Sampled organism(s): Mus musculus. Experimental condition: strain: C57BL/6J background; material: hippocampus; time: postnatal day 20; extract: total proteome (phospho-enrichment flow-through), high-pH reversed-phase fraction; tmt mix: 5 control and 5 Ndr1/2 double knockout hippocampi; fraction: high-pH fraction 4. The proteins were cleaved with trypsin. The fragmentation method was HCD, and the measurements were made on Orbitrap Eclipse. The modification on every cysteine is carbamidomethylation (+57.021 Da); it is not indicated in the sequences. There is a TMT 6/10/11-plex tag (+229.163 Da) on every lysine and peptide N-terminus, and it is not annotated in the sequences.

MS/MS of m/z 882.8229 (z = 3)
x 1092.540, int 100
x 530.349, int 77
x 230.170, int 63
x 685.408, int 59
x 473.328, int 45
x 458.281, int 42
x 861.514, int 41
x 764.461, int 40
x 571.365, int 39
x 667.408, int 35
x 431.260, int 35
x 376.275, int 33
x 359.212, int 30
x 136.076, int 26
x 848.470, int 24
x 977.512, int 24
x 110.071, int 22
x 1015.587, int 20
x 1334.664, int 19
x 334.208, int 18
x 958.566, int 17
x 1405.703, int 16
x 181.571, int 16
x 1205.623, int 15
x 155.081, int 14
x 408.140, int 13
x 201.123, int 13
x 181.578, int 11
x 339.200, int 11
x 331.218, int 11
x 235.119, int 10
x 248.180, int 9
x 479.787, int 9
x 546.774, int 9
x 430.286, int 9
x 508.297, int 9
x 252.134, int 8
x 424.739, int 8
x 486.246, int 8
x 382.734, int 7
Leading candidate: EVINYEDIEALIGPPPHGPK (0.99)
Calculated monoisotopic mass: 2645.4470 Da | Precursor mass error: -0.1 ppm | Share of listed intensity explained: 92% | Cleavages seen: 18 of 19 | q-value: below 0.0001 | Measured neutral mass: 2645.447 Da
Annotated peaks: 110.07 [imm(H)]; 136.08 [imm(Y)]; 155.08 [internal GP]; 230.17 [tag ion]; 235.12 [internal PH]; 252.13 [internal GPP]; 331.22 [a1]; 334.21 [y4 2+]; 359.21 [b1]; 376.28 [y1]; 382.73 [y5 2+]; 408.14 [internal YED]; 430.29 [a2]; 431.26 [y6 2+]; 458.28 [b2]; 473.33 [y2]; 479.79 [y7 2+]; 486.25 [internal PPPHG]; 508.30 [y8 2+]; 530.35 [y3]; 571.37 [b3]; 667.41 [y4]; 685.41 [b4]; 764.46 [y5]; 848.47 [b5]; 861.51 [y6]; 958.57 [y7]; 977.51 [b6]; 1015.59 [y8]; 1092.54 [b7]; 1205.62 [b8]; 1334.66 [b9]; 1405.70 [b10]